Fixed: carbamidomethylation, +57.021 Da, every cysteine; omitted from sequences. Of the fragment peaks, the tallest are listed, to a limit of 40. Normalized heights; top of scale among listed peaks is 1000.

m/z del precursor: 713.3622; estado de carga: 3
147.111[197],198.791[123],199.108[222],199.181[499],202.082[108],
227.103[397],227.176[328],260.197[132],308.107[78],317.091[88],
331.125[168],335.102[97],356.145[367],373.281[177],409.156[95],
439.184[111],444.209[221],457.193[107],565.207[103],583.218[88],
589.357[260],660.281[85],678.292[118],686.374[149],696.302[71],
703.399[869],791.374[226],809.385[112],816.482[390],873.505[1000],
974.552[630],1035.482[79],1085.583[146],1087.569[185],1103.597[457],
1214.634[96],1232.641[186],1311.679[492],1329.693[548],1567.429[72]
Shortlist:
1) ILSSCFTPEETGINSELIK (confidence 99%)
PTMs: only the fixed ones
Formula: C93H152N22O33S
Explained intensity: 90%
Backbone bonds with an ion: 12 of 18
Residues the ladder does not order: S3-T7, S15-E16
Annotation: {"y1": 147.111, "TP internal": 199.108, "a2": 199.181, "NS internal": 202.082, "PE internal": 227.103, "b2": 227.176, "y2": 260.197, "CF internal": 308.107, "SSC-H2O internal": 317.091, "NSE internal": 331.125, "SSC internal": 335.102, "PEE internal": 356.145, "y3": 373.281, "CFT internal": 409.156, "INSE internal": 444.209, "TPEE internal": 457.193, "y5": 589.357, "y6-NH3": 686.374, "y6": 703.399, "b7-H2O": 791.374, "b7": 809.385, "y7": 816.482, "y8": 873.505, "y9": 974.552, "b9": 1035.482, "y10-H2O": 1085.583, "y10": 1103.597, "y11-H2O": 1214.634, "y11": 1232.641, "y12-H2O": 1311.679, "y12": 1329.693}

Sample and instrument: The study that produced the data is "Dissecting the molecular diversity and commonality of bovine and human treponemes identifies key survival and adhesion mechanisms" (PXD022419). Sample conditions: organism: Treponema phagedenis; material: cell pellet. Peptides were generated by digestion with trypsin. Instrument for these spectra: Q Exactive.